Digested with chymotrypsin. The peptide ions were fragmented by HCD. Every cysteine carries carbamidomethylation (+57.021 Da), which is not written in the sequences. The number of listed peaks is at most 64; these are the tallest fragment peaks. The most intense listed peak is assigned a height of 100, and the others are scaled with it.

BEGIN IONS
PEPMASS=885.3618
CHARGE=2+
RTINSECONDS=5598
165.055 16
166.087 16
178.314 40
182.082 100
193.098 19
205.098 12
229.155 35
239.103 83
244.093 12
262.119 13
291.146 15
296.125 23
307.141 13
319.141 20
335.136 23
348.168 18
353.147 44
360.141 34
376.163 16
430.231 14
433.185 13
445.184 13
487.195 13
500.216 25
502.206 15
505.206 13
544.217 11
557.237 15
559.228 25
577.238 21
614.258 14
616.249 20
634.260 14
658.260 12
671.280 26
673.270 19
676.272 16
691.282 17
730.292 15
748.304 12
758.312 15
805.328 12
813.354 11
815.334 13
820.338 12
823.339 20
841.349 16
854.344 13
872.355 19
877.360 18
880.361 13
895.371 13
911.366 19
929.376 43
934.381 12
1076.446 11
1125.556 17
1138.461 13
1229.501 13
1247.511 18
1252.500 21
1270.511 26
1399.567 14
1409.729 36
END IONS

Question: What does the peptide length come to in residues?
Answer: Its length is 22 residues.

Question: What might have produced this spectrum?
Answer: SSSGGFGGGFGGGSGGGFGGGY (0.99)

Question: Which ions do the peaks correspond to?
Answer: {"y1": 182.08, "y2": 239.10, "y3": 296.13, "y4": 353.15, "y5": 500.22, "y6": 557.24, "y7": 614.26, "y8": 671.28, "y9": 758.31, "y10": 815.33, "y11": 872.36, "y12": 929.38, "y13": 1076.45, "y16": 1247.51, "b10": 841.35, "b17": 1270.51, "y4-H2O": 335.14, "y11-H2O": 854.34, "y12-H2O": 911.37, "y16-H2O": 1229.50, "b3-H2O": 244.09, "b6-H2O": 505.21, "b9-H2O": 676.27, "b10-H2O": 823.34, "b11-H2O": 880.36, "b15-H2O": 1138.46, "b17-H2O": 1252.50, "b18-H2O": 1399.57, "a10": 813.35, "int(GF)": 205.10, "int(GGF)": 262.12, "int(GGFG)": 319.14}

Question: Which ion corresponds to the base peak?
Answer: The peak at m/z 182.082 belongs to y1, i.e. the last residue (Y), charge 1+.